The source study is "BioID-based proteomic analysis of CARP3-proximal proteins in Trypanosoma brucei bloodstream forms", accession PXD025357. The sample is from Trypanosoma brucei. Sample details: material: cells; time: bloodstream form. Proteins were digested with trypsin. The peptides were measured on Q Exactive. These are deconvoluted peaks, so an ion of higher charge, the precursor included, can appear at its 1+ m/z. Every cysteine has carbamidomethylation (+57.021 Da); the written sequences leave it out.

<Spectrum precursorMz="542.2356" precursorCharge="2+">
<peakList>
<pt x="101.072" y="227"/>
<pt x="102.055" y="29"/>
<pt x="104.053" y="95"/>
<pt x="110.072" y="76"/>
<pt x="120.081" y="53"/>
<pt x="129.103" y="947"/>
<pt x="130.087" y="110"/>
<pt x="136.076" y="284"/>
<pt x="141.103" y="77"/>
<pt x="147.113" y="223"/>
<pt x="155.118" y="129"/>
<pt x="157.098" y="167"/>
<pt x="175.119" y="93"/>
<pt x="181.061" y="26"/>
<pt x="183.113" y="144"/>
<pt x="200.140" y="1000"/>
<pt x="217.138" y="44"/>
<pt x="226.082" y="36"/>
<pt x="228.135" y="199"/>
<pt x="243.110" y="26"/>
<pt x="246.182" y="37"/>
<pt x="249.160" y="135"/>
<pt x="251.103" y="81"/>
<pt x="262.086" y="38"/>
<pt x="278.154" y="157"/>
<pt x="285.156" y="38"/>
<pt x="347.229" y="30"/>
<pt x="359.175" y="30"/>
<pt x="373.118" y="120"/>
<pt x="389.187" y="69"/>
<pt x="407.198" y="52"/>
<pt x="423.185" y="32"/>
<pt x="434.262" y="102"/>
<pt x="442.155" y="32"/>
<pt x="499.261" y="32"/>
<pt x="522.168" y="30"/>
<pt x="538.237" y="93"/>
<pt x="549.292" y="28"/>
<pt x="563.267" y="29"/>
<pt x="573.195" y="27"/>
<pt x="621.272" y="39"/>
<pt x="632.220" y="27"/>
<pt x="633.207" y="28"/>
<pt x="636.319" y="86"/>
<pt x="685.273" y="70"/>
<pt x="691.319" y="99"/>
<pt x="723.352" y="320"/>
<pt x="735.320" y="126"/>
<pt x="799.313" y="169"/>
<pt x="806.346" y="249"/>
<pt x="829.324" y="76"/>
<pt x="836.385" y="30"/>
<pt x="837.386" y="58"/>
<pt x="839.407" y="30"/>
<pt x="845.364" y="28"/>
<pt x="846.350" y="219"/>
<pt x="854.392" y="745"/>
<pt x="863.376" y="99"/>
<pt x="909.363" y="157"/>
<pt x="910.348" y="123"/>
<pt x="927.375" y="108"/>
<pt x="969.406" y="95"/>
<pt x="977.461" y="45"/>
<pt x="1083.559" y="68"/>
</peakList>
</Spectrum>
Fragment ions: y1 +K at 147.113 | y2 +M at 278.154 | y3 +E at 407.198 | y4 +M at 538.237 | y5 +M[Oxidation] at 685.273 | y6 +N at 799.313 | y7 +Q at 927.375 | b2 +GV at 157.098 | b3 +Q at 285.156 | y1-NH3 at 130.087 | y3-H2O at 389.187 | y5-CH4SO at 621.272 | y6-CH4SO at 735.320 | y7-CH4SO at 863.376 | y7-H2O at 909.363 | y7-NH3 at 910.348 | a2 at 129.103 | int(NM[Oxidation]ME) at 522.168 | imm Q at 101.072 | imm E at 102.055 | imm M at 104.053
Assignment: GVQNM[Oxidation]MEMK
Match confidence: confident
Mods: oxidation on M5
Formula: C42H74N12O15S3
Monoisotopic mass: 1082.4559 Da
Bonds covered: 7 of 8
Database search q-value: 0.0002
Protein match: Elongation factor 2 (Tb10.70.2650, Q38BE4)
Residues: 656-664
Organism: Trypanosoma brucei
Neutral mass: 1082.457 Da